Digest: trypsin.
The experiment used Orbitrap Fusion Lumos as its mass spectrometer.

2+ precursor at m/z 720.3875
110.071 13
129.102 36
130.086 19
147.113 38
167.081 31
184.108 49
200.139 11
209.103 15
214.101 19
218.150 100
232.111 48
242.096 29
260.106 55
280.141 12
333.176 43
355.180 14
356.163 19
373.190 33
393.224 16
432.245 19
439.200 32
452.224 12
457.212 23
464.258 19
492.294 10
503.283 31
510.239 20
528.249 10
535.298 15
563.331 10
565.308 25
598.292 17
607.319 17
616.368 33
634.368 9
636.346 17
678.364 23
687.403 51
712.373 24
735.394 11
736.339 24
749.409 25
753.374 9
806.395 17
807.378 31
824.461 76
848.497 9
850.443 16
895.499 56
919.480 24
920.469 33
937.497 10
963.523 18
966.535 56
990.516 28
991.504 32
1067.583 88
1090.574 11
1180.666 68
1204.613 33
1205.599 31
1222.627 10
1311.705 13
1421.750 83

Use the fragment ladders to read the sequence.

The precursor ion (m/z 720.3875, charge 2+) has a neutral mass of 1438.760 Da.

y ions read from the C-terminal end; the starting point is water plus a proton (19.018):
y1 147.113: +128.095 = K
y2 218.150: +71.037 = A
y3 333.176: +115.026 = D
y4 432.245: +99.069 = V
y5 503.283: +71.038 = A
y6 616.368: +113.085 = L/I
y7 687.403: +71.035 = A
y8 824.461: +137.058 = H
y9 895.499: +71.038 = A
y10 966.535: +71.036 = A
y11 1067.583: +101.048 = T
y12 1180.666: +113.083 = L/I
y13 1311.705: +131.039 = M
Remainder from the last y ion to MH+: 128.06 = Q

b series | from N-terminus | start H+ (1.007):
b2 260.106: +259.099 = a gap that could be C(+57.02) + V, or M + Q
b3 373.190: +113.084 = L/I
b? 753.374: +380.184 = an unassigned stretch
b? 937.497: +184.123 = a gap that could be A + L/I
b? 1222.627: +285.130 = a gap that could be E + R, or V + W
MH+ minus water minus the last b ion: 199.13 = a gap that could be A + K

Record: peptide QMLTAAHALAVDAK, matched; mass 1438.760 Da, calculated. The steps do not tell L from I, so the letters chosen there are not shown by the ladders.

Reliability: very strong, 99%
Annotation: 110.071 (Imm-H) | 129.102 (y1-H2O) | 130.086 (y1-NH3) | 147.113 (y1) | 200.139 (y2-H2O) | 209.103 (internal-AH) | 218.150 (y2) | 232.111 (a2) | 242.096 (b2-H2O) | 260.106 (b2) | 280.141 (internal-AAH) | 333.176 (y3) | 355.180 (b3-H2O) | 356.163 (b3-NH3) | 373.190 (b3) | 393.224 (internal-AHAL) | 432.245 (y4) | 457.212 (b4-NH3) | 503.283 (y5) | 528.249 (b5-NH3) | 616.368 (y6) | 687.403 (y7) | 736.339 (b7-NH3) | 753.374 (b7) | 806.395 (b8-H2O) | 807.378 (b8-NH3) | 824.461 (y8) | 895.499 (y9) | 919.480 (b9-H2O) | 920.469 (b9-NH3) | 937.497 (b9) | 966.535 (y10) | 990.516 (b10-H2O) | 991.504 (b10-NH3) | 1067.583 (y11) | 1090.574 (b11-NH3) | 1180.666 (y12) | 1204.613 (b12-H2O) | 1205.599 (b12-NH3) | 1222.627 (b12) | 1311.705 (y13)